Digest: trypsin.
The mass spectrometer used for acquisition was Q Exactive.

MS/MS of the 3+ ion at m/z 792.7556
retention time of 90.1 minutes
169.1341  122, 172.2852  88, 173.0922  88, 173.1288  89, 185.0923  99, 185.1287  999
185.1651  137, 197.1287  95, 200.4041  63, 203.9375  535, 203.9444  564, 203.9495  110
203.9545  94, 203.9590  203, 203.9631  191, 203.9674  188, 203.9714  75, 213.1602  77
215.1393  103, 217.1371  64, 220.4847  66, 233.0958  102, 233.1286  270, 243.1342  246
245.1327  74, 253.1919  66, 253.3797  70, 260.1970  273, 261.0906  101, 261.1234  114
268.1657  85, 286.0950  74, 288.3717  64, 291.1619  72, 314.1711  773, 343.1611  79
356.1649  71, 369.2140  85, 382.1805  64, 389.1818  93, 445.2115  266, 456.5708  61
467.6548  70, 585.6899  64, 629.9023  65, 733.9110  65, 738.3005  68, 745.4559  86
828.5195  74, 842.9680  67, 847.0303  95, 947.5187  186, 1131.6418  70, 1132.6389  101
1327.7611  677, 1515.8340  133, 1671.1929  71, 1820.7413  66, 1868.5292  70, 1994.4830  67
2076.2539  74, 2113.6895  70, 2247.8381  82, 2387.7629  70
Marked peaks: 260.20: y2, 745.46: y6, 947.52: y8, 1131.64: y10, 1327.76: y12, 1515.83: y14, 185.13: b2, 314.17: b3, 445.21: b4, 268.17: internal PVA, 369.21: internal TPVA
Proposed peptide: ALEMLTAMSTPVALSDRESLLK
P(correct): 0.90
Molecular formula: C102H178N26O34S2
Mass error: +0.4 ppm
Explained intensity: 38%
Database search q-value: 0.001
Observed mass: 2375.245 Da
Residues whose order the peaks leave open: A1-L2, L5-M8, S9-T10, P11-V12, A13-L14, S15-D16, R17-L20, L21-K22